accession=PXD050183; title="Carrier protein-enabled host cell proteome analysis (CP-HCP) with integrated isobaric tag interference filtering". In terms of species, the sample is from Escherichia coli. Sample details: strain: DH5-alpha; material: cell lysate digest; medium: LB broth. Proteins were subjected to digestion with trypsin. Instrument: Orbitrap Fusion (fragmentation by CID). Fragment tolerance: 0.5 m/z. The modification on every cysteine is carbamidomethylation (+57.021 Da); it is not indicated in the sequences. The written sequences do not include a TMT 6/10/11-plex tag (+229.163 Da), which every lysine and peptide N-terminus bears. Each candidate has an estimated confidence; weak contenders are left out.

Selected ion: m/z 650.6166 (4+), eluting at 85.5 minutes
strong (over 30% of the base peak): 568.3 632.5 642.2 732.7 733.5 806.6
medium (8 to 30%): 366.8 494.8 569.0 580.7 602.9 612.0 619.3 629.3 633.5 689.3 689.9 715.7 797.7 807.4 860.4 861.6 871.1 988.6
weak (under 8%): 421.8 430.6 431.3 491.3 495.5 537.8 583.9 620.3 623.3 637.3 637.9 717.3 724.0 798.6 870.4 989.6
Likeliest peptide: YLLLQQFSNPANPEIHEK (prob. 0.99)
Mods: only the fixed ones
Chemical formula: C114[13C]8H189N27[15N]2O33
Explained intensity: 67%
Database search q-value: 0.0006
Taxon: Escherichia coli
Neutral mass: 2598.437 Da
Order taken from the database: Y1-L3, A11-N12, P13-I15, H16-K18
Ion assignments:
632.5  y(9)(2+)
732.7  y(11)(2+)
642.2  y(3)
568.3  b(7)(2+)
806.6  y(12)(2+)
689.3  y(10)(2+)
619.3  b(3)
494.8  b(6)(2+)
988.6  b(6)
612.0  b(8)(2+)
860.4  b(5)
366.8  b(4)(2+)
580.7  y(13)(3+)
491.3  y(6)(2+)
870.4  y(13)(2+)
620.3  b(3) iso1
717.3  b(10)(2+)
989.6  b(6) iso1
583.9  y(8)(2+)